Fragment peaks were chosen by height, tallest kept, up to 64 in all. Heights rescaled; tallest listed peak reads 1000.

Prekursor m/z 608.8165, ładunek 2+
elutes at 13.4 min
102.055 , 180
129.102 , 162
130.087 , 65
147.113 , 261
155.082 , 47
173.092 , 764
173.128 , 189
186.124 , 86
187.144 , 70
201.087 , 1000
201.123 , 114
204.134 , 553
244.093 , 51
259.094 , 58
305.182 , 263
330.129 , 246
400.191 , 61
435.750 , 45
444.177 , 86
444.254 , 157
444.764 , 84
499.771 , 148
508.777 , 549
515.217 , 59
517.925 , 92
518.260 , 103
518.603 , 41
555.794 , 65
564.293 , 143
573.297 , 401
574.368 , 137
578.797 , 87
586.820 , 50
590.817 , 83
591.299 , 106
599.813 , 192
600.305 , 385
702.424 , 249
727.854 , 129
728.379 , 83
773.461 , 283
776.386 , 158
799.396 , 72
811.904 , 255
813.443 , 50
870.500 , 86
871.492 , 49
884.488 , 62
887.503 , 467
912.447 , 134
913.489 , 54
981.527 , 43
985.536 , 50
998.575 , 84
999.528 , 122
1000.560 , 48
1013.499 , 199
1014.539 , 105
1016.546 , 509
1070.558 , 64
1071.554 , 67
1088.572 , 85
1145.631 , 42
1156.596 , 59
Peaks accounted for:
y1 147.113
y2 204.134
y3 305.182
y5 574.368
y6 702.424
y7 773.461
y8 887.503
y8^2 444.254
y9 1016.546
y9^2 508.777
y10^2 573.297
b2 201.087
b3 330.129
b7^2 400.191
b8 912.447
b9 1013.499
y1-H2O 129.102
y1-NH3 130.087
y2-H2O 186.124
y9-NH3 999.528
y9-H2O^2 499.771
y10-H2O^2 564.293
a2 173.092
precursor-H2O^2 599.813
precursor-NH3^2 600.305
int(EN) 244.093
int(EE) 259.094
Imm-E 102.055
Proposed peptides:
- AEENAQRLTGK 99%
Modifications: none
Calculated monoisotopic mass: 1215.6208 Da
Precursor error: -1.9 ppm
Bond coverage: 10 of 10
Neutral mass: 1215.618 Da

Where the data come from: The sample was obtained from Homo sapiens. Proteins were proteolysed with trypsin. Ions fragmented via HCD.